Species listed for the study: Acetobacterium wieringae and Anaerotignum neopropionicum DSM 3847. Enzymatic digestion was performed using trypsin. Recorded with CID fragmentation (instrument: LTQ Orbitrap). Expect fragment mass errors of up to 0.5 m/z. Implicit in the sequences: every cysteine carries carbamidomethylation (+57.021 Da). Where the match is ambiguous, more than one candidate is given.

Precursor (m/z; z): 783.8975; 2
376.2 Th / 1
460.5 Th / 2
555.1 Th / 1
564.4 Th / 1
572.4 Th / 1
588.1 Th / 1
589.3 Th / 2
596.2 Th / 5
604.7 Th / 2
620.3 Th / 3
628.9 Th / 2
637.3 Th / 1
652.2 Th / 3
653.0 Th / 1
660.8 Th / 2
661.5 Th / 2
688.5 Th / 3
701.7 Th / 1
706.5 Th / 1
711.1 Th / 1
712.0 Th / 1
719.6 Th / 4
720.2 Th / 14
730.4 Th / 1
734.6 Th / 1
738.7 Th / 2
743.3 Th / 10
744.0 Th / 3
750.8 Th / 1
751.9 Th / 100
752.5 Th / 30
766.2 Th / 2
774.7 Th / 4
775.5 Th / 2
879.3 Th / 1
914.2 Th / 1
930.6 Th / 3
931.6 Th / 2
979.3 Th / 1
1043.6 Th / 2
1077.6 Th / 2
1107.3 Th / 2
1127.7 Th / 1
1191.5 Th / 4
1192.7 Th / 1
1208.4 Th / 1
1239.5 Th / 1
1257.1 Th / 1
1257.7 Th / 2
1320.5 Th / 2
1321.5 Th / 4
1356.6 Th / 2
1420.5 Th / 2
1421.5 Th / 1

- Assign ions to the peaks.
  688.5 -> y6, 930.6 -> y9, 660.8 -> y12^2+, 1107.3 -> b10, 1321.5 -> b12, 620.3 -> b5-NH3, 774.7 -> p-H2O^2+, 931.6 -> y9 isotope

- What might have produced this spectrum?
  M(ox)VENM(ox)GGKVETIVK [0.99]

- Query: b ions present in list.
  b10 and b12.

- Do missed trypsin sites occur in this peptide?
  Yes, 1; the enzyme did not cut after K8.

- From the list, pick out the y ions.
  y6, y9 and y12.